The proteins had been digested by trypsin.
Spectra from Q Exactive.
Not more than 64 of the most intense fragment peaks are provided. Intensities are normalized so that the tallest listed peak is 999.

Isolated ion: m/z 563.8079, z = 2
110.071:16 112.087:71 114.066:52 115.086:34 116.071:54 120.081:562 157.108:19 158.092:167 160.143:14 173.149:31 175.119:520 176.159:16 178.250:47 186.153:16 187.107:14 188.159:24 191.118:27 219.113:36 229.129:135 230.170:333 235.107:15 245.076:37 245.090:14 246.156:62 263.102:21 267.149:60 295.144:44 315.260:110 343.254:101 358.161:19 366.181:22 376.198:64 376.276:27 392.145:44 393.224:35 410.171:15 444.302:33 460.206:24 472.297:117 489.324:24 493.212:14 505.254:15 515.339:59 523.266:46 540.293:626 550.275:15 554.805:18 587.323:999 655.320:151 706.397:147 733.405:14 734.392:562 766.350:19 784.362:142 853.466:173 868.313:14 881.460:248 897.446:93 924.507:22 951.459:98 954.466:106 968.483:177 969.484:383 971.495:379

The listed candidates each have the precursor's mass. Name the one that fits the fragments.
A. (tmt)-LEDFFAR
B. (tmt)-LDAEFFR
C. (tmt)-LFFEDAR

(tmt)-LEDFFAR, choice A.

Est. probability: 0.99
Peak annotations: 112.09 immonium R-NH3; 120.08 immonium F; 157.11 y1-H2O; 158.09 y1-NH3; 175.12 y1; 191.12 int(FA-CO); 219.11 int(FA); 229.13 y2-NH3; 230.17 cleaved tag; 235.11 int(DF-CO); 245.08 int(ED); 246.16 y2; 263.10 int(DF); 267.15 int(FF-CO); 295.14 int(FF); 315.26 a1; 343.25 b1; 366.18 int(FFA); 376.20 y3-NH3; 392.15 int(EDF); 393.22 y3; 410.17 int(DFF); 444.30 a2; 472.30 b2; 523.27 y4-NH3; 540.29 y4; 554.81 parent-H2O++; 587.32 b3; 655.32 y5; 706.40 a4; 734.39 b4; 766.35 y6-H2O; 784.36 y6; 853.47 a5; 881.46 b5